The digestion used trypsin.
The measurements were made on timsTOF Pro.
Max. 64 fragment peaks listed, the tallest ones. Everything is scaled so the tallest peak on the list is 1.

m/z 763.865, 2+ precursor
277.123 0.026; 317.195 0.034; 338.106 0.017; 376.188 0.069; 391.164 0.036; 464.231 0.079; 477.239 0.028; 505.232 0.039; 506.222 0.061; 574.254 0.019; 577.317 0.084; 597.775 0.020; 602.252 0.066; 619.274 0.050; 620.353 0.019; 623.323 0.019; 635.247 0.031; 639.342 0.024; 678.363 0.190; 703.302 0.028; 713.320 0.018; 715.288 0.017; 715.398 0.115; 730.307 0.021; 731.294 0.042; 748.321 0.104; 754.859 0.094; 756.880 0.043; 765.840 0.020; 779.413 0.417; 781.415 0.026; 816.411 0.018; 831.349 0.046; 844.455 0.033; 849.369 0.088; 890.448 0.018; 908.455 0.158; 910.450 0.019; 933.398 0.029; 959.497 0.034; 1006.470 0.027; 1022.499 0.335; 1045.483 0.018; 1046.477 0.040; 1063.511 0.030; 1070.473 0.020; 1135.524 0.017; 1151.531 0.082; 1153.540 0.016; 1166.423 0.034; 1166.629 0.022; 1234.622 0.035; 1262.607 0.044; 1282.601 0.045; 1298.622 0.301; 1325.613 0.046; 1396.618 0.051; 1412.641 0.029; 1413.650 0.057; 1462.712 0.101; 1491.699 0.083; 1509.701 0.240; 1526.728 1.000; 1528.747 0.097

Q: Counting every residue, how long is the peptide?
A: Number of residues: 13.

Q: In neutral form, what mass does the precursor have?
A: 1525.715 Da, which is the difference m/z − 1.00728 multiplied by 2.

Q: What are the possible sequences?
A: IDFENETTLM[Oxidation]AAR (0.99)

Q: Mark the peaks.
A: 317.20 (y3), 464.23 (y4), 577.32 (y5), 678.36 (y6), 779.41 (y7), 908.46 (y8), 1022.50 (y9), 1151.53 (y10), 1298.62 (y11), 1413.65 (y12), 376.19 (b3), 505.23 (b4), 619.27 (b5), 748.32 (b6), 849.37 (b7), 1063.51 (b9), 844.46 (y8-64), 890.45 (y8-18), 1396.62 (y12-17), 602.25 (b5-17), 730.31 (b6-18), 731.29 (b6-17), 831.35 (b7-18), 933.40 (b8-17), 1045.48 (b9-18), 1046.48 (b9-17), 477.24 (a4), 754.86 (precursor-18^2+), 1526.73 (precursor), 391.16 (internal-FEN)